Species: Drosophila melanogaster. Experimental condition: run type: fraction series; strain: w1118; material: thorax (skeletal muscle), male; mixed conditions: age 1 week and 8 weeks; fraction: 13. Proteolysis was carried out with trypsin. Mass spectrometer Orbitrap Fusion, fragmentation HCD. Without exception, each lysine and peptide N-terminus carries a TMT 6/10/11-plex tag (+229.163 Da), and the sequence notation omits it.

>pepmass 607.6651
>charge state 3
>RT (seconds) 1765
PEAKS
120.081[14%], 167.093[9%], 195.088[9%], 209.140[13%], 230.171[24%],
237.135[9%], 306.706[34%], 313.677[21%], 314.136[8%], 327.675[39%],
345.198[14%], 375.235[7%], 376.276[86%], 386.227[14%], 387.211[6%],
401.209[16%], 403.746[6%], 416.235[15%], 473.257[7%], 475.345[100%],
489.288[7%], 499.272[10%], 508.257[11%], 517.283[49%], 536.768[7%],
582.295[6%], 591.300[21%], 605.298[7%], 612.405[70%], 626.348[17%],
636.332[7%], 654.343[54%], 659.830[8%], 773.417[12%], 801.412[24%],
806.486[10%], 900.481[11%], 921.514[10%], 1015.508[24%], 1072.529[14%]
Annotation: {"120.081": "immonium F", "167.093": "int(GH-CO)", "195.088": "int(GH)", "209.140": "int(HV-CO)", "230.171": "cleaved tag", "237.135": "int(HV)", "306.706": "y3++", "327.675": "b4++", "345.198": "b1", "375.235": "y4++", "376.276": "y1", "401.209": "b5++", "403.746": "y5++", "416.235": "b2", "475.345": "y2", "489.288": "a3", "499.272": "b3-H2O", "508.257": "b7++", "517.283": "b3", "536.768": "b8++", "605.298": "b9++", "612.405": "y3", "626.348": "a4", "636.332": "b4-H2O", "654.343": "b4", "773.417": "a5", "801.412": "b5", "806.486": "y5", "900.481": "b6", "921.514": "y6", "1015.508": "b7", "1072.529": "b8"}
Possible identities:
1. DATHFVDGHHVK (very strong)
Elemental formula: C76[13C]8H127N21[15N]2O22 | Calculated monoisotopic mass: 1819.9735 Da | Backbone bonds with an ion: 11 of 11 | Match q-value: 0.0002 | From protein: Mitochondrial import inner membrane translocase subunit TIM50-C (ttm50, Q9W4V8) | Position in protein: 302-313 | Protein's organism: Drosophila melanogaster | Order not shown by the fragments: none